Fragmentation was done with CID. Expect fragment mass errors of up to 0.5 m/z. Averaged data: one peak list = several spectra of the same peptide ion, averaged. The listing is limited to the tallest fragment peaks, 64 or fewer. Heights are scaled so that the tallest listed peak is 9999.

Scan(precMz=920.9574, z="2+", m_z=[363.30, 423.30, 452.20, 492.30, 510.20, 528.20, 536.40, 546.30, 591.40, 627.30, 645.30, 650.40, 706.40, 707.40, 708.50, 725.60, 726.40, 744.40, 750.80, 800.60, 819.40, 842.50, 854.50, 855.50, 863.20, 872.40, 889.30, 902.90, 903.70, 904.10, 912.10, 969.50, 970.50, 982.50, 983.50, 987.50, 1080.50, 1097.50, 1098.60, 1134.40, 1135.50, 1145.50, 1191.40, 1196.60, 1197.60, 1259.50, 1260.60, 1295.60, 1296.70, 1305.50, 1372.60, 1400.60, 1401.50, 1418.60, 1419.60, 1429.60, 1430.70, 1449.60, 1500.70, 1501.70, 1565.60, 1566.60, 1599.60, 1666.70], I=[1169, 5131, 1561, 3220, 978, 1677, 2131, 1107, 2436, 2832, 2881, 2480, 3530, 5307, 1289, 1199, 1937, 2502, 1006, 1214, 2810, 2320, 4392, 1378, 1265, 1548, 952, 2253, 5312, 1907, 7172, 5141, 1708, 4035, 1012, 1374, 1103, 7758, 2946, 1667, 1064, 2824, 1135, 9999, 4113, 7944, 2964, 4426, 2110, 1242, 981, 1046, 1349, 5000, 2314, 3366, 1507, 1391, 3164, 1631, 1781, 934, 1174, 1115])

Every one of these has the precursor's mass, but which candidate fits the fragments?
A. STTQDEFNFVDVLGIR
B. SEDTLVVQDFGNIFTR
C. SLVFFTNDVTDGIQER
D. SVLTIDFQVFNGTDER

Answer: B

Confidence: very strong
Assignments:
| m/z | ion |
|---|---|
| 1196.60 | y10 |
| 1097.50 | y9 |
| 912.10 | p-18^2+ |
| 707.40 | y6 |
| 969.50 | y8 |
| 423.30 | y3 |
| 1418.60 | b13 |
| 1295.60 | y11 |
| 854.50 | y7 |
| 1197.60 | y10 iso1 |
| 1098.60 | y9 iso1 |
| 645.30 | b6 |
| 627.30 | b6-18 |
| 744.40 | b7 |
| 650.40 | y5 |
| 1419.60 | b13 iso1 |
| 536.40 | y4 |
| 1296.70 | y11 iso1 |
| 726.40 | b7-18 |
| 528.20 | b5-18 |
| 1134.40 | b10 |
| 872.40 | b8 |
| 855.50 | y7 iso1 |
| 987.50 | b9 |
| 708.50 | y6 iso1 |
| 1305.50 | b12 |
| 1666.70 | b15 |
| 546.30 | b5 |
| 1080.50 | y9-17 |
| 1135.50 | b10 iso1 |
| 1400.60 | b13-18 |